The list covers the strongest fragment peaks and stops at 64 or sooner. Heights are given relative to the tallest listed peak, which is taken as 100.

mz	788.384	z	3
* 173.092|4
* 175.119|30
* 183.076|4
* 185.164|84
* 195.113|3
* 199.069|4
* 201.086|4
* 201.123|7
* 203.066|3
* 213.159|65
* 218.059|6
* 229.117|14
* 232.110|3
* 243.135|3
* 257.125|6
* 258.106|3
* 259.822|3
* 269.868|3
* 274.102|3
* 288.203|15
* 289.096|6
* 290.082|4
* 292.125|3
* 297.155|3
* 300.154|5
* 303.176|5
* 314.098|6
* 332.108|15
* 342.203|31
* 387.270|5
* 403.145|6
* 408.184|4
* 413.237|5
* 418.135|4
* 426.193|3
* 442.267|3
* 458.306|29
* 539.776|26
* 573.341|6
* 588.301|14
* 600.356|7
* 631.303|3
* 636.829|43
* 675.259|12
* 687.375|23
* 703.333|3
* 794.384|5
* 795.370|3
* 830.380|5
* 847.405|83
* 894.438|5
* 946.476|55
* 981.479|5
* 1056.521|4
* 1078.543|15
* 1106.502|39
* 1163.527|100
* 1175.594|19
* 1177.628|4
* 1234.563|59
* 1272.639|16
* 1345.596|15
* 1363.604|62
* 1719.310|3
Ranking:
1. YNPAVSRIVEAGC[+57.0215]VC[+57.0215]NDAVIR, probability 90%
Formula: C99H163N31O32S2
Calculated monoisotopic mass: 2362.1522 Da
Explained intensity: 74%
Cleavages seen: 12 of 20
Organism: Homo sapiens
Neutral mass: 2362.130 Da
What each peak is:
* 173.092|4 (internal EA-CO)
* 175.119|30 (y1)
* 183.076|4 (internal EA-H2O)
* 185.164|84 (internal IV-CO)
* 195.113|3 (unassigned)
* 199.069|4 (unassigned)
* 201.086|4 (internal EA)
* 201.123|7 (internal VE-CO)
* 203.066|3 (unassigned)
* 213.159|65 (internal IV)
* 218.059|6 (internal GC[+57.0215])
* 229.117|14 (internal VE)
* 232.110|3 (unassigned)
* 243.135|3 (unassigned)
* 257.125|6 (unassigned)
* 258.106|3 (internal EAG)
* 259.822|3 (unassigned)
* 269.868|3 (unassigned)
* 274.102|3 (unassigned)
* 288.203|15 (y2)
* 289.096|6 (internal AGC[+57.0215])
* 290.082|4 (unassigned)
* 292.125|3 (unassigned)
* 297.155|3 (unassigned)
* 300.154|5 (internal VEA)
* 303.176|5 (unassigned)
* 314.098|6 (unassigned)
* 332.108|15 (unassigned)
* 342.203|31 (internal IVE)
* 387.270|5 (y3)
* 403.145|6 (unassigned)
* 408.184|4 (unassigned)
* 413.237|5 (internal IVEA)
* 418.135|4 (internal EAGC[+57.0215])
* 426.193|3 (unassigned)
* 442.267|3 (unassigned)
* 458.306|29 (y4)
* 539.776|26 (unassigned)
* 573.341|6 (y5)
* 588.301|14 (unassigned)
* 600.356|7 (unassigned)
* 631.303|3 (unassigned)
* 636.829|43 (unassigned)
* 675.259|12 (unassigned)
* 687.375|23 (y6)
* 703.333|3 (unassigned)
* 794.384|5 (unassigned)
* 795.370|3 (unassigned)
* 830.380|5 (y7-NH3)
* 847.405|83 (y7)
* 894.438|5 (unassigned)
* 946.476|55 (y8)
* 981.479|5 (unassigned)
* 1056.521|4 (unassigned)
* 1078.543|15 (unassigned)
* 1106.502|39 (y9)
* 1163.527|100 (y10)
* 1175.594|19 (unassigned)
* 1177.628|4 (unassigned)
* 1234.563|59 (y11)
* 1272.639|16 (unassigned)
* 1345.596|15 (y12-H2O)
* 1363.604|62 (y12)
* 1719.310|3 (unassigned)

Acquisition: The material is from Homo sapiens. Sample details: clinical group: rheumatoid arthritis; material: CD19+ B cells; treatment: tocilizumab; time: 4 months; method: LC-MS/MS Q Exactive. MS/MS fragmentation: HCD.